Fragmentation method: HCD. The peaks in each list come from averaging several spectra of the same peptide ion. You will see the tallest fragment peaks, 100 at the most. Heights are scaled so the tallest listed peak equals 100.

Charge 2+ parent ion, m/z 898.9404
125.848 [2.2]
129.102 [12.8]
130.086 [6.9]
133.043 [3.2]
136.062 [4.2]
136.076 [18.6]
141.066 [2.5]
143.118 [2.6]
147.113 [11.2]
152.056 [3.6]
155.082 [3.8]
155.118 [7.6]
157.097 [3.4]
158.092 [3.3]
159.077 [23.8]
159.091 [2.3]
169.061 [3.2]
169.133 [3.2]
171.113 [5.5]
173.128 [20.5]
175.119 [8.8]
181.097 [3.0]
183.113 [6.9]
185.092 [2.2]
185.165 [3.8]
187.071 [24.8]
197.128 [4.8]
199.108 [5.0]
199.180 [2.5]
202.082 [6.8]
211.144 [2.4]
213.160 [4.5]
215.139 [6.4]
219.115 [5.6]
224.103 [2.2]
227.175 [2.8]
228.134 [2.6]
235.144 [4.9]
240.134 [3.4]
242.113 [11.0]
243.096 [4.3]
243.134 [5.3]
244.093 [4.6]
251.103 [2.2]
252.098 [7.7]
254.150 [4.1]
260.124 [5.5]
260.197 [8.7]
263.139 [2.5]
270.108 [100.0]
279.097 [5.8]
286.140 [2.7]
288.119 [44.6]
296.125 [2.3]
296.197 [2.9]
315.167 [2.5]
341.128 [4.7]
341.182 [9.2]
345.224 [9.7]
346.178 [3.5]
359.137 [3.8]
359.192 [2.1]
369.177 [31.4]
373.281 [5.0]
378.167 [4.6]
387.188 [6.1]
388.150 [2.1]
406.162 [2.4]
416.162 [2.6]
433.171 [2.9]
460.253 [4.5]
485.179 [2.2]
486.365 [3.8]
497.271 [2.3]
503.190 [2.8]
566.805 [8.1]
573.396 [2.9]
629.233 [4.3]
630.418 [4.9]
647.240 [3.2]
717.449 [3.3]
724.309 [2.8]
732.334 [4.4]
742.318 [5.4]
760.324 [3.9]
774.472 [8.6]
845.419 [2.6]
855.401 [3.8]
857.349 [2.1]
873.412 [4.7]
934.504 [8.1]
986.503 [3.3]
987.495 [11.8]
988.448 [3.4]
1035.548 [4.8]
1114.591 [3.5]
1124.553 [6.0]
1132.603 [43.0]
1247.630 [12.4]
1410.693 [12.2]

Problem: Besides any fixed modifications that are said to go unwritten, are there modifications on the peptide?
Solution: The answer is yes: carbamidomethylation on C9.

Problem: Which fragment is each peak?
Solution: y(1)-H2O (129.102); y(1)-NH3 (130.086); immonium C(cam) (133.043); immonium Y (136.076); y(1) (147.113); a(2) (159.077); b(2)-H2O (169.061); int. PT-CO (171.113); int. PT-H2O (181.097); b(2) (187.071); int. PT (199.108); int. LL-CO (199.180); int. GSG (202.082); int. LL (227.175); int. VY-CO (235.144); int. YD-CO (251.103); a(3) (260.124); y(2) (260.197); int. VY (263.139); b(3)-H2O (270.108); int. YD (279.097); b(3) (288.119); int. PTC[Carbamidomethyl]-H2O (341.128); int. PTC[Carbamidomethyl] (359.137); a(4) (359.192); b(4)-H2O (369.177); y(3) (373.281); int. VYD (378.167); b(4) (387.188); int. PTC[Carbamidomethyl]G (416.162); y(4) (486.365); int. PTC[Carbamidomethyl]GS (503.190); y(11)++ (566.805); y(5) (573.396); y(6) (630.418); y(7) (717.449); y(8) (774.472); y(9) (934.504); y(10) (1035.548); y(11)-H2O (1114.591); y(11) (1132.603); y(12) (1247.630); y(13) (1410.693)

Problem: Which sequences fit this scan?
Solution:
1. DATVYDPTC[Carbamidomethyl]GSGSLLLK (prob. 0.99)

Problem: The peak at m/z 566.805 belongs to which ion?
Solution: For m/z 566.805, the assignment is y(11)++: the last 11 residues (PTCGSGSLLLK), charge 2+.

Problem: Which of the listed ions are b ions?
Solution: b2, b3 and b4.

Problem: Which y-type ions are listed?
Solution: y1, y2, y3, y4, y5, y6, y7, y8, y9, y10, y11, y12 and y13.

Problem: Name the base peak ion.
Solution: Peak m/z 270.108 -> b(3)-H2O: the first 3 residues (DAT), charge 1+ after loss of water.